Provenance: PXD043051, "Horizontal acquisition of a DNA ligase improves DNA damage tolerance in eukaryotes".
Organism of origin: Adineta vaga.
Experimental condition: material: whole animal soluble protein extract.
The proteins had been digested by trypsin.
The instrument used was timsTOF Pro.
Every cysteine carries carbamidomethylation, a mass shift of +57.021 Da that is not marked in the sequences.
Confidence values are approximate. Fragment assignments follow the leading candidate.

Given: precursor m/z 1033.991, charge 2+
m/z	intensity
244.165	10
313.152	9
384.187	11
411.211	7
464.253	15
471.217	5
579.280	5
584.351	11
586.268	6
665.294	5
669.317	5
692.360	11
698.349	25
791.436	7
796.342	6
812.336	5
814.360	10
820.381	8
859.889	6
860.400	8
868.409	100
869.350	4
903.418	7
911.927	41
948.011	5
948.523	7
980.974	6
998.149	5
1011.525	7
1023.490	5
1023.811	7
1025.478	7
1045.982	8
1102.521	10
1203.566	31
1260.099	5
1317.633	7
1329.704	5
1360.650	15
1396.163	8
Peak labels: 244.165 is y2 +PK, 464.253 is y4 +GY, 579.280 is y5 +D, 692.360 is y6 +L, 791.436 is y7 +V, 1011.525 is y9 +GY, 868.409 is y15(2+), 911.927 is y16(2+) +S, 814.360 is b7, 859.889 is y15-NH3(2+), 903.418 is y16-NH3(2+), 411.211 is b4-H2O, 796.342 is b7-H2O, 1025.478 is precursor-NH3(2+)
Putative peptide: LMSPPCQNQGYVLDGYPK
Assignment confidence: confident, 99%
Alternatives: none found
Calculated monoisotopic mass: 2065.9601 Da; Bonds covered: 9 of 17; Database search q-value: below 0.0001; Stretches of unproven order: L1-M2, P4-Q7, N8-Q9, G10-Y11, G15-Y16, P17-K18